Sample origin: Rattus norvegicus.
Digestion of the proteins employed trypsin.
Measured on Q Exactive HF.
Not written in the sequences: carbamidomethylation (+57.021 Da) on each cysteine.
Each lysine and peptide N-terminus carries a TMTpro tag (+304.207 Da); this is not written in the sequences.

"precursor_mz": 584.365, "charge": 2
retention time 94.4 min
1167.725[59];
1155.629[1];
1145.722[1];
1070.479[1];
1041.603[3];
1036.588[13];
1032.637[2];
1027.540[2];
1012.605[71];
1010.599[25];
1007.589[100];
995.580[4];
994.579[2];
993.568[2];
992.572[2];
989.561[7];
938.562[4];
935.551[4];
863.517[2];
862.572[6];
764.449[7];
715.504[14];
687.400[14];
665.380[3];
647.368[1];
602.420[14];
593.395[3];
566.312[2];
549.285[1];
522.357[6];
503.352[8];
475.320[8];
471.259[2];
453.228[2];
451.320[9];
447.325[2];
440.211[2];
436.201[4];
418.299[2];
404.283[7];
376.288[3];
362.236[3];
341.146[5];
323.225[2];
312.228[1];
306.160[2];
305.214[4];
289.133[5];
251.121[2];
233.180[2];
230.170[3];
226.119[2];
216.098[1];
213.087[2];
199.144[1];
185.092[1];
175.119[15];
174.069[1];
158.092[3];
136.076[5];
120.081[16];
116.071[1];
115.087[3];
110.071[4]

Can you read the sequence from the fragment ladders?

Neutral mass 1166.715 Da (precursor m/z 584.365, 2+).

Start at 19.018 (water plus a proton) and follow the y series from the C-terminus:
y1 175.119: +156.101 = R
y2 306.160: +131.041 = M
y3 453.228: +147.068 = F
y4 566.312: +113.084 = L/I
y5 665.380: +99.068 = V
y6 764.449: +99.069 = V
The gap from the last y ion to the whole peptide (MH+) is 403.27, which corresponds to V with the terminal +304.21

From a start of one proton (1.007), the b ions read from the N-terminal end:
b1 404.283: +403.276 = V with the terminal +304.21
b2 503.352: +99.069 = V
b3 602.420: +99.068 = V
b4 715.504: +113.084 = L/I
b5 862.572: +147.068 = F
The whole peptide (MH+ - H2O) lies 287.14 above the last b ion, matching a gap, perhaps M + R, or T + W

VVVLFMR is the matched peptide, and its calculated mass is 1166.717 Da. The mass differences alone cannot distinguish L from I.

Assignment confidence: very high
Peak assignments:
120.08,imm(F)
158.09,y1-NH3+
175.12,y1+
289.13,y2-NH3+
305.21,whole tag
306.16,y2+
312.23,VVL internal
376.29,a1+
404.28,b1+
436.20,y3-NH3+
453.23,y3+
503.35,b2+
549.29,y4-NH3+
566.31,y4+
602.42,b3+
665.38,y5+
715.50,b4+
764.45,y6+
862.57,b5+
1167.73,precursor+